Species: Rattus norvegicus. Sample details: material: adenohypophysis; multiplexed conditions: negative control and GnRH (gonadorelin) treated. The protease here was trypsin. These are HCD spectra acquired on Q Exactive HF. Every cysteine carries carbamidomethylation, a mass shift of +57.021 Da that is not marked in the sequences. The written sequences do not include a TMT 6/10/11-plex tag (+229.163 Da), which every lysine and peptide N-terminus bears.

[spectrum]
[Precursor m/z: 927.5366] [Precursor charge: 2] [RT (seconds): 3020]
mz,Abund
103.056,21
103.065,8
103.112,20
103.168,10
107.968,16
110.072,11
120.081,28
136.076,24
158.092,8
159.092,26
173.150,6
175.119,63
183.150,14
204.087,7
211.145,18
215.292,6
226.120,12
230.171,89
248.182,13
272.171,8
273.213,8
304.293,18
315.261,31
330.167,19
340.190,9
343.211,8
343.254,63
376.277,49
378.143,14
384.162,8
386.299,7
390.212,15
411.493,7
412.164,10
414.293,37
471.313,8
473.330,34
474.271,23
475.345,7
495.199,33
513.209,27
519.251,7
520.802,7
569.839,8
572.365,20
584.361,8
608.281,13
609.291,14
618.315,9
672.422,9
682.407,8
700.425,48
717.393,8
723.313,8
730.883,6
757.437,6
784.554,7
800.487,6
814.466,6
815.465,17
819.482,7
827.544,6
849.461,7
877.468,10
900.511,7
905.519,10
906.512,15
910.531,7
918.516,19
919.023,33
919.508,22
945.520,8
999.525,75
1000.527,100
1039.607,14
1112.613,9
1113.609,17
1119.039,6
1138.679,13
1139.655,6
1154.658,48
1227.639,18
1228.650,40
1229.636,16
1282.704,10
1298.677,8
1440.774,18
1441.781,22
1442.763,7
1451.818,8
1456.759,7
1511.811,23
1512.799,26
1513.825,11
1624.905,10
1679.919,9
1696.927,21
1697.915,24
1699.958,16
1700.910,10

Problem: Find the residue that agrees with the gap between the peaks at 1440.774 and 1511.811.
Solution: The gap is 71.037, which matches alanine (A), residue mass 71.037.

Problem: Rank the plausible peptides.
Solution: LAGTQPLEVLEAVQ[Deamidated]R (prob. 98%)

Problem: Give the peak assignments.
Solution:
- 230.171: tag ion
- 343.254: b1+
- 175.119: y1+
- 700.425: b5+
- 1154.658: y10+
- 414.293: b2+
- 919.023: parent-NH3++
- 315.261: a1+
- 474.271: y4+
- 1511.811: y14+
- 1441.781: y13+ 13C
- 572.365: b4+
- 918.516: parent-H2O++
- 1440.774: y13+
- 815.465: y7+
- 1039.607: b8+
- 1138.679: b9+
- 1282.704: y11+
- 672.422: a5+
- 1679.919: b14+
- 340.190: internal-PLE
- 471.313: b3+
- 682.407: b5-H2O+
- 158.092: y1-NH3+
- 1451.818: b12+
- 386.299: a2+

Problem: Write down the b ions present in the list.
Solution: b1, b2, b3, b4, b5, b8, b9, b12 and b14.

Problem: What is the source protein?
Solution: Ubiquitin-like modifier-activating enzyme 1 (Uba1, Q5U300), residues 679 to 693.

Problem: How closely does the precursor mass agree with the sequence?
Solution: The calculated value is m/z 927.5303, and the resulting error is +6.8 ppm.

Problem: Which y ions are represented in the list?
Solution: y1, y4, y7, y10, y11, y13 and y14.